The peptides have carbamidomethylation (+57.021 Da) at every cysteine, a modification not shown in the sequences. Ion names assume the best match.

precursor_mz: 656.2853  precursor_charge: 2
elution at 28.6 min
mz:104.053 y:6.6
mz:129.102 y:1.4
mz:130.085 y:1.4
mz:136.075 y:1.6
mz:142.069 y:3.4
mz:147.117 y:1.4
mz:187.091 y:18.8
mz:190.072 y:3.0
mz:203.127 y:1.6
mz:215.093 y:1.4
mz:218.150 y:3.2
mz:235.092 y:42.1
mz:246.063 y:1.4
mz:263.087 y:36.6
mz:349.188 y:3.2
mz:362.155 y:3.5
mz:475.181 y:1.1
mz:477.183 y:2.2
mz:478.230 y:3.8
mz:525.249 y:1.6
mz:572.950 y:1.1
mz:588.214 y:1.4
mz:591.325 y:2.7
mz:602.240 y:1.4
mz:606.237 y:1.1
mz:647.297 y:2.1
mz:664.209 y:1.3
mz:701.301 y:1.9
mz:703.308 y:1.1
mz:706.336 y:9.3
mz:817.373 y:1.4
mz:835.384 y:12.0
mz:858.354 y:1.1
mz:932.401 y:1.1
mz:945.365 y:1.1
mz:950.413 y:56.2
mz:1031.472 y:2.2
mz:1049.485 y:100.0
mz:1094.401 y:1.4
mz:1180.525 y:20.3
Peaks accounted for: {"y2": 218.150, "y3": 349.188, "y4": 478.230, "y5": 591.325, "y6": 706.336, "y7": 835.384, "y8": 950.413, "y9": 1049.485, "y9++": 525.249, "y10": 1180.525, "b2": 263.087, "b3": 362.155, "b4": 477.183, "b5": 606.237, "b9": 1094.401, "y1-H2O": 129.102, "y1-NH3": 130.085, "y7-H2O": 817.373, "y8-H2O": 932.401, "y9-H2O": 1031.472, "b5-H2O": 588.214, "b8-H2O": 945.365, "a2": 235.092, "Imm-M": 104.053}
Sequence: MMVDEDIEMAK (99%)
Modified residues: none
Precursor error: +0.3 ppm
Share of listed intensity explained: 88%
Bond coverage: 9 of 10
Source protein: GDP-mannose 4,6-dehydratase (CEY00_Acc24460, A0A2R6Q2M8)
Protein's organism: Actinidia chinensis
Neutral mass: 1310.556 Da
Residues the ladder does not order: A10-K11

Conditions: The origin of the sample is Actinidia chinensis. The sample: material: extracellular vesicles from pollen; treatment: germinated pollen; medium: germination medium (10% sucrose, boric acid, calcium nitrate). Cleavage enzyme: trypsin. Instrument used: TripleTOF 6600.